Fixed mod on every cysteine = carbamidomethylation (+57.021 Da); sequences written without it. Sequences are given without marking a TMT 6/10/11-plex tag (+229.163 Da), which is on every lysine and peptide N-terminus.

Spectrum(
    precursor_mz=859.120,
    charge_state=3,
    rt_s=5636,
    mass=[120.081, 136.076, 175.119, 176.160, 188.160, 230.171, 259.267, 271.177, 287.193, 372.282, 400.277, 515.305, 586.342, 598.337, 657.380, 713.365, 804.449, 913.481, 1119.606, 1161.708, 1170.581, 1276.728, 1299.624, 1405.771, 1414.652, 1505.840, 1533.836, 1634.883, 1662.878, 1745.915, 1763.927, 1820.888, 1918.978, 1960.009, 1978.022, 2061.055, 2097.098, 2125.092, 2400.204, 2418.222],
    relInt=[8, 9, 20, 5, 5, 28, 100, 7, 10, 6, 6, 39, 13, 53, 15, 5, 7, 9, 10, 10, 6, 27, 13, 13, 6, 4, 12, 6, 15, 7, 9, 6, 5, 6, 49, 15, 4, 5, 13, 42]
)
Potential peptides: {"GLDAAFKDEQETVDFYLR": "99%"}
Chemical formula: C111[13C]8H181N25[15N]2O36
Calculated mass: 2574.3372 Da
Intensity explained: 71%
Cleavages seen: 16 of 17
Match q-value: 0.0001
Protein: Uncharacterized protein YhjR (yhjR, O07572)
Species: Bacillus subtilis
Observed mass: 2574.338 Da
Order not shown by the fragments: Y16-L17
Annotated peaks: 175.12 -> y1+, 598.34 -> y4+, 713.37 -> y5+, 913.48 -> y7+, 1170.58 -> y9+, 1299.62 -> y10+, 1414.65 -> y11+, 1918.98 -> y13+, 2061.06 -> y15+, 287.19 -> b1+, 400.28 -> b2+, 515.31 -> b3+, 586.34 -> b4+, 657.38 -> b5+, 804.45 -> b6+, 1161.71 -> b7+, 1276.73 -> b8+, 1405.77 -> b9+, 1533.84 -> b10+, 1662.88 -> b11+, 1763.93 -> b12+, 1978.02 -> b14+, 2125.09 -> b15+, 271.18 -> y2-NH3+, 1745.92 -> b12-H2O+, 1960.01 -> b14-H2O+, 372.28 -> a2+, 1505.84 -> a10+, 1634.88 -> a11+, 2097.10 -> a15+, 120.08 -> Imm-F, 136.08 -> Imm-Y, 230.17 -> cleaved tag

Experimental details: Species of origin: Bacillus subtilis PY79. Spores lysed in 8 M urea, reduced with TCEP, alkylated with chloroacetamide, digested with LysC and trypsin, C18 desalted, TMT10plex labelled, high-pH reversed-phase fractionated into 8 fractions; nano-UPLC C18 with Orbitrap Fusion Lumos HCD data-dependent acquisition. Sample details: strain: PY79; material: mature spores; extract: high pH reversed-phase peptide fraction; fraction: 3. The enzyme used for digestion was trypsin.